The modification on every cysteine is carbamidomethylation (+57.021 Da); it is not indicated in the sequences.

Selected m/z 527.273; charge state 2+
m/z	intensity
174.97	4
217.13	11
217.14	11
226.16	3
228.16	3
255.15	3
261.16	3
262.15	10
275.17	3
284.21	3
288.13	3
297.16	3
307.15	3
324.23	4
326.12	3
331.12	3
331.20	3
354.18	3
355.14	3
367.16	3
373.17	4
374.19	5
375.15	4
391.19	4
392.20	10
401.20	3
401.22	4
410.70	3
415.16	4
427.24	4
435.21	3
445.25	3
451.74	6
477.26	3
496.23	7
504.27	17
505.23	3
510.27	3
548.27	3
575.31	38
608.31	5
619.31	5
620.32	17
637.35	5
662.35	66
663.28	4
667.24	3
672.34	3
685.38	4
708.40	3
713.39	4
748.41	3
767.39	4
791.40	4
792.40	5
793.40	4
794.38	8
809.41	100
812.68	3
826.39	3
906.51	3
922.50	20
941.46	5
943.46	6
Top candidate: MLFSAIESR, 0.99
Modifications: none; Calculated mass: 1052.5325 Da; Bonds covered: 6 of 8; Protein match: Chromatin structure-remodeling complex subunit rsc9 (rsc9, Q9P7W8); Residues: 749-757; Protein's organism: Schizosaccharomyces pombe; Measured neutral mass: 1052.531 Da
Interpreted peaks: 217.14 a2; 261.16 internal LF; 262.15 y2; 374.19 b3-H2O; 391.19 y3; 392.20 b3; 575.31 y5; 662.35 y6; 791.40 y7-H2O; 809.41 y7; 922.50 y8

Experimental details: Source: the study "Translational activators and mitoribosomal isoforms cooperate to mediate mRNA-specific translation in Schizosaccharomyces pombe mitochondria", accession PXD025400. The sample material stems from Schizosaccharomyces pombe 927. Conditions of this sample: material: mitochondria; extract: anti-cMyc immunoprecipitate. The digestion used trypsin. Note that the instrument was timsTOF Pro.